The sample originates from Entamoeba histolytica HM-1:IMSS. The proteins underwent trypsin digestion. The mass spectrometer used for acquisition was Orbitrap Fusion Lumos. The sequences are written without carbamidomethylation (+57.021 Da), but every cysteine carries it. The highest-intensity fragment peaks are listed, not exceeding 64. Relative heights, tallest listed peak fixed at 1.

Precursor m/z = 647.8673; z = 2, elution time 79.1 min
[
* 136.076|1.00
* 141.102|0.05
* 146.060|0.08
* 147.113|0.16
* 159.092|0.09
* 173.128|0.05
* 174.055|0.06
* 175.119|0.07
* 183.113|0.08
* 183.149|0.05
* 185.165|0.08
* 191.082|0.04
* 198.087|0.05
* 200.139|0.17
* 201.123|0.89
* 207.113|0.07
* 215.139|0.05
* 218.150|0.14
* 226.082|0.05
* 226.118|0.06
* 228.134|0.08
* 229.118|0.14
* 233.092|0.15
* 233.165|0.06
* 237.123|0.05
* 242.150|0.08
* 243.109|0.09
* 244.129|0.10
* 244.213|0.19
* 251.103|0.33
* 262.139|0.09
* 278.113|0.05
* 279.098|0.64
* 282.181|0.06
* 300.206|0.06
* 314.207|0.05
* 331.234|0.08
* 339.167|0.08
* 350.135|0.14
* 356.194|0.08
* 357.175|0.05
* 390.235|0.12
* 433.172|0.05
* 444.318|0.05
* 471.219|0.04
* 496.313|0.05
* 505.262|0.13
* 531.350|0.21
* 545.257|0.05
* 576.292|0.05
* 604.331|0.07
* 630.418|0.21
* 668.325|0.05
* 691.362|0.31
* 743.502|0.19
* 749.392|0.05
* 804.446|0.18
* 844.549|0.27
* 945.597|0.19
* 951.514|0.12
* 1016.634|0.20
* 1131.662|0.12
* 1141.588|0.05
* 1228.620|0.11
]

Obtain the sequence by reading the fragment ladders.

Neutral mass 1293.720 Da (precursor m/z 647.8673, 2+).

y ions in order from the C-terminus, measured from water plus a proton (19.018):
y1 147.113: +128.095 = K
y2 218.150: +71.037 = A
y3 331.234: +113.084 = L/I
y4 444.318: +113.084 = L/I
y5 531.350: +87.032 = S
y6 630.418: +99.068 = V
y7 743.502: +113.084 = L/I
y8 844.549: +101.047 = T
y9 945.597: +101.048 = T
y10 1016.634: +71.037 = A
y11 1131.662: +115.028 = D
Remaining mass between the last y ion and MH+: 163.07 = Y

Beginning at a proton (1.007), read the b ions from the N-terminus:
b2 279.098: +278.091 = possibly D + Y, or F + M, or M + M(+15.99)
b3 350.135: +71.037 = A

matched_peptide = YDATTLVSLIAK; calculated_mass = 1293.718 Da. The masses do not tell L from I, so that choice is not read from the ladders.

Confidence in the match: 99%
Peaks accounted for: 136.076 Imm-Y | 147.113 y1 | 200.139 y2-H2O | 201.123 y2-NH3 | 215.139 internal TL | 218.150 y2 | 251.103 a2 | 279.098 b2 | 314.207 y3-NH3 | 331.234 y3 | 350.135 b3 | 433.172 b4-H2O | 444.318 y4 | 531.350 y5 | 630.418 y6 | 743.502 y7 | 844.549 y8 | 945.597 y9 | 1016.634 y10 | 1131.662 y11